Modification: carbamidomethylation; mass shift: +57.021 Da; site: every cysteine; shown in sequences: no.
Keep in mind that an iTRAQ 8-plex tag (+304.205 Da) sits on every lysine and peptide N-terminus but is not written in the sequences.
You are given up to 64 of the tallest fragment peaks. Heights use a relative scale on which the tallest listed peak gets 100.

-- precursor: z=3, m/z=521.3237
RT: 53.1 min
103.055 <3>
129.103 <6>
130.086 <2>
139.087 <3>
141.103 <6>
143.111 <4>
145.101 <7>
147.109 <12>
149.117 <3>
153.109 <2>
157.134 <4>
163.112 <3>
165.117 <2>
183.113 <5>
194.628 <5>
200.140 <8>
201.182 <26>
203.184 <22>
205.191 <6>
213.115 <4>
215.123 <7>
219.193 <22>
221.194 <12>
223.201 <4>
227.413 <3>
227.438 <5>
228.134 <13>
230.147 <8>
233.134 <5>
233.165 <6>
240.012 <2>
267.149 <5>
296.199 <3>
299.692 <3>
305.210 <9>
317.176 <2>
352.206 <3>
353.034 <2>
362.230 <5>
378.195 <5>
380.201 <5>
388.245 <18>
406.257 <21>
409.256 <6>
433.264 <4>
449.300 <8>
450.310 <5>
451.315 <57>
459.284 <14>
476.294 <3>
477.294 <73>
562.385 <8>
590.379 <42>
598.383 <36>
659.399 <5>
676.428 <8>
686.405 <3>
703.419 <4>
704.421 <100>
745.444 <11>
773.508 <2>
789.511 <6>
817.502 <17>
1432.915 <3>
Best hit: TALNLFFK 0.99
Modified residues: only the fixed ones
Formula: C61[13C]14H120N16[15N]2O17
Calculated mass: 1560.9489 Da
Precursor mass error: +0.2 ppm
Cleavages seen: 7 of 7
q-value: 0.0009
From protein: Coatomer subunit alpha (COPA, A0A452EPZ3)
Protein positions: 1107-1114
Taxon: Capra hircus
Stretches of unproven order: none
Assignments: internal LN (228.13); y2^2+ (299.69); whole tag (305.21); b1 (406.26); a2 (449.30); y1 (451.32); b2-H2O (459.28); b2 (477.29); a3 (562.39); b3 (590.38); y2 (598.38); a4 (676.43); b4-H2O (686.41); b4 (704.42); y3 (745.44); a5 (789.51); b5 (817.50)

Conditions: Source species: Capra hircus. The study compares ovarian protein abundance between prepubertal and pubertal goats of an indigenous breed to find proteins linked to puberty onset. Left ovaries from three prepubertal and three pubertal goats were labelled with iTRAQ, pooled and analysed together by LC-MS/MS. Sample conditions: strain: Anhui white goat; material: ovary; itraq mix: prepubertal and pubertal ovaries. The protein sample was treated with trypsin for digestion. Spectrometer: Q Exactive HF.